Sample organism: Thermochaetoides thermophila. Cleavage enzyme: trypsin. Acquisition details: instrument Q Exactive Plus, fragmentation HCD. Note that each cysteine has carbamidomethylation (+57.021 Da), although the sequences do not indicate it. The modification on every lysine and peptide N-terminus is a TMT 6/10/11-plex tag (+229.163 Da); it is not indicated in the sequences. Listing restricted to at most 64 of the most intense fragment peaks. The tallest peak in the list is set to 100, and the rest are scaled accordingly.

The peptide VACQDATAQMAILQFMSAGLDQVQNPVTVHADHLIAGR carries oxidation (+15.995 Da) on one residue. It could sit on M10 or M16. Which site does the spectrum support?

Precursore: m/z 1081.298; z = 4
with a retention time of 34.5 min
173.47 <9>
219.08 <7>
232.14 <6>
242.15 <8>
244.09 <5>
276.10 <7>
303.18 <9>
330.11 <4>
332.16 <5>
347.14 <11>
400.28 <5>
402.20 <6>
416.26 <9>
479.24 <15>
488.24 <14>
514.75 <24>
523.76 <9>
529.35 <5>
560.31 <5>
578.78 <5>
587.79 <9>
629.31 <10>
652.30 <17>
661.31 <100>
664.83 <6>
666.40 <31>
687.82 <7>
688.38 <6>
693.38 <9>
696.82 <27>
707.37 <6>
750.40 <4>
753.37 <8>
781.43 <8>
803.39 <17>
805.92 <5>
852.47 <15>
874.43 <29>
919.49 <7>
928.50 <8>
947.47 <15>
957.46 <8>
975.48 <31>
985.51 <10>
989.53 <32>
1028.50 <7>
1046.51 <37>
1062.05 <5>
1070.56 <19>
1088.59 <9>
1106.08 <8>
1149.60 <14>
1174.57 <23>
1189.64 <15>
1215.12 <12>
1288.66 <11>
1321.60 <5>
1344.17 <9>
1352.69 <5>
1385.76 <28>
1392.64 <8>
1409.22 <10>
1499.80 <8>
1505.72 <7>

Ion(s) y23^2+ at 1215.12, y24^2+ at 1288.66 and y26^2+ at 1409.22: match for M10, no match for M16. Modified at M10: VACQDATAQM[+15.9949]AILQFMSAGLDQVQNPVTVHADHLIAGR.

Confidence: confident, 99%
Peak labels: 232.14 = y2 | 303.18 = y3 | 416.26 = y4 | 529.35 = y5 | 666.40 = y6 | 781.43 = y7 | 852.47 = y8 | 989.53 = y9 | 1088.59 = y10 | 1189.64 = y11 | 1385.76 = y13 | 693.38 = y13^2+ | 1499.80 = y14 | 750.40 = y14^2+ | 985.51 = y18^2+ | 1070.56 = y20^2+ | 1106.08 = y21^2+ | 1149.60 = y22^2+ | 1215.12 = y23^2+ | 1288.66 = y24^2+ | 1352.69 = y25^2+ | 1409.22 = y26^2+ | 400.28 = b2 | 560.31 = b3 | 803.39 = b5 | 874.43 = b6 | 975.48 = b7 | 1046.51 = b8 | 1174.57 = b9 | 1321.60 = b10 | 1392.64 = b11 | 1505.72 = b12 | 805.92 = y15-NH3^2+ | 919.49 = y17-NH3^2+ | 1062.05 = y20-NH3^2+ | 1344.17 = y25-NH3^2+ | 957.46 = b7-H2O | 1028.50 = b8-H2O | 219.08 = int(M[+15.9949]A) | 242.15 = int(LQ) | 244.09 = int(QD) | 276.10 = int(QM[+15.9949]) | 332.16 = int(M[+15.9949]AI) | 347.14 = int(AQM[+15.9949])